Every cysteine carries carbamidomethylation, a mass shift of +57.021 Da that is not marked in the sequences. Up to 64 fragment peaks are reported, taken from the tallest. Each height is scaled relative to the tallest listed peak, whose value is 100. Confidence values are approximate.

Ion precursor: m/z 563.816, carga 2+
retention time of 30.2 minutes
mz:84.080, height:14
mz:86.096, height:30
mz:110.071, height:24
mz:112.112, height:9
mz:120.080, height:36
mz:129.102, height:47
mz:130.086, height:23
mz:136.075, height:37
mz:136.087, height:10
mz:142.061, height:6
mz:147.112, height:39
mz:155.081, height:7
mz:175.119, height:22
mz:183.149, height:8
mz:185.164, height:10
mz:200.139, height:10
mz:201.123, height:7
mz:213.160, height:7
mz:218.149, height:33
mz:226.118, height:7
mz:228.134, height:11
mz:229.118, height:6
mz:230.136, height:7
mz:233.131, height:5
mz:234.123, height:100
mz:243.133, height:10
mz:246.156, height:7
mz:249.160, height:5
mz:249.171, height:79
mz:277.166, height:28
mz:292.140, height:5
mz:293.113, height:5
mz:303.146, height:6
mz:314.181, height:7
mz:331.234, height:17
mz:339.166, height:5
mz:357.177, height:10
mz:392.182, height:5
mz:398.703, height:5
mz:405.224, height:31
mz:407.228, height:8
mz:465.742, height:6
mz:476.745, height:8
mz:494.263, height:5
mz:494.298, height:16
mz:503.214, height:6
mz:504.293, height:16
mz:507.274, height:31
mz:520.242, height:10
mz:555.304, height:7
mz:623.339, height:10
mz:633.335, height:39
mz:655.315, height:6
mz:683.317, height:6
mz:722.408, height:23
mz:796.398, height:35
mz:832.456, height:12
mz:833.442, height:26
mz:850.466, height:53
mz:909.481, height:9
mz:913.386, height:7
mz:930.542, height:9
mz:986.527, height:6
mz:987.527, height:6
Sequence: [Delta:H(2)C(2)]-IHQVEYLAK [0.85]
Modifications: an acetaldehyde adduct on the N-terminus
Matched intensity: 68%
Labelled peaks: 84.080 K-NH3 immonium, 86.096 L/I immonium, 110.071 H immonium, 112.112 a1, 129.102 y1-H2O, 130.086 y1-NH3, 136.075 Y immonium, 147.112 y1, 200.139 y2-H2O, 201.123 y2-NH3, 218.149 y2, 228.134 int(QV), 229.118 int(VE), 249.171 a2, 277.166 b2, 293.113 int(EY), 331.234 y3, 339.166 int(QVE-H2O), 357.177 int(QVE), 392.182 int(VEY), 398.703 b6++, 405.224 b3, 494.263 y8++, 494.298 y4, 504.293 b4, 520.242 int(QVEY), 555.304 p-NH3++, 623.339 y5, 633.335 b5, 722.408 y6, 796.398 b6, 832.456 y7-H2O, 833.442 y7-NH3, 850.466 y7, 909.481 b7, 987.527 y8

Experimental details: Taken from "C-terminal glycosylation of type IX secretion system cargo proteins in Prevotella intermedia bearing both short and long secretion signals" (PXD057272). The sample derives from Prevotella intermedia ATCC 25611 = DSM 20706. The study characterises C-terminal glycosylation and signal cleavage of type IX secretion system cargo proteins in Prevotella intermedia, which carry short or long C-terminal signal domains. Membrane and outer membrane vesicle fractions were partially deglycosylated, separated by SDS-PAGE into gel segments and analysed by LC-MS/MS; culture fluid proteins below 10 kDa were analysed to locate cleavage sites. The sample: strain: ATCC 25611; medium: brain-heart infusion and tryptic soy broth with hemin, vitamin K and cysteine; time: 24 h growth. Proteins were subjected to digestion with trypsin. Instrument = Orbitrap Fusion Lumos.